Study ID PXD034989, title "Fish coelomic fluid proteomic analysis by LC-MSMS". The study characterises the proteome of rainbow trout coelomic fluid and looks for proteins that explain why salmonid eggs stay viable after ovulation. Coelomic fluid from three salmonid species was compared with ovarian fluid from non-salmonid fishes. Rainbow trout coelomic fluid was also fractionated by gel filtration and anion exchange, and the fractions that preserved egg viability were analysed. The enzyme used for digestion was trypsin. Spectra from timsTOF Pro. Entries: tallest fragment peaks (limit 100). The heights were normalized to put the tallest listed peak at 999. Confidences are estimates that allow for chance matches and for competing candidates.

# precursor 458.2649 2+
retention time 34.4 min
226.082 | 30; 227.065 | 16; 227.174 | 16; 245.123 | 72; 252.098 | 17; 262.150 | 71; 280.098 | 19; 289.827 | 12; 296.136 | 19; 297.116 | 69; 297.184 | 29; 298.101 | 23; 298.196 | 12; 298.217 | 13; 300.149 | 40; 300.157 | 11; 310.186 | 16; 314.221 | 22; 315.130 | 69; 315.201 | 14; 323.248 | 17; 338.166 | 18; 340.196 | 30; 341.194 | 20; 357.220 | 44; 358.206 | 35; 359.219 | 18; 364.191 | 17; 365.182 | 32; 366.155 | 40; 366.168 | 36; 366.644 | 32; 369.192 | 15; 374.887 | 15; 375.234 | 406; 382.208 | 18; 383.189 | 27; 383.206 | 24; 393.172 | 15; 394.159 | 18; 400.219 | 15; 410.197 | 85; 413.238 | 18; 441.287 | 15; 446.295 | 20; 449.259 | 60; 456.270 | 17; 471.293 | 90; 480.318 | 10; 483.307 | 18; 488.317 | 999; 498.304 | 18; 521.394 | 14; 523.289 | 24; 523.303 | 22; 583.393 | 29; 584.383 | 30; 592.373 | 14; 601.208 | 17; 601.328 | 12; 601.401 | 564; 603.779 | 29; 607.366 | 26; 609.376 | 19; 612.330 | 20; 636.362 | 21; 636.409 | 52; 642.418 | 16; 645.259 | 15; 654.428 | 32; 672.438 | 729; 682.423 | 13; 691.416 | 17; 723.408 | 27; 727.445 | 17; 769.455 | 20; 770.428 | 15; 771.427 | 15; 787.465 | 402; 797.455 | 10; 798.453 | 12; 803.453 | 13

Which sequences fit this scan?
QDALLLSR
Match probability: 99%

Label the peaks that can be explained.
b2-H2O at 226.082, b2-NH3 at 227.065, LL internal at 227.174, y2-NH3 at 245.123, y2 at 262.150, b3-H2O at 297.116, b3-NH3 at 298.101, DAL internal at 300.157, b3 at 315.130, y3-H2O at 357.220, y3-NH3 at 358.206, y3 at 375.234, DALL internal at 413.238, parent-H2O^2 at 449.259, y4-NH3 at 471.293, y4 at 488.317, b5-H2O at 523.289, y5-H2O at 583.393, y5 at 601.401, y6-H2O at 654.428, y6 at 672.438, y7-H2O at 769.455, y7 at 787.465

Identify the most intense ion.
It is y4 at m/z 488.317: the last 4 residues (LLSR), charge 1+.

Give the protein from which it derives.
Complement C3 (c3, P98093, Oncorhynchus mykiss), residues 715 to 722; it is shared, with other genes numbering 12.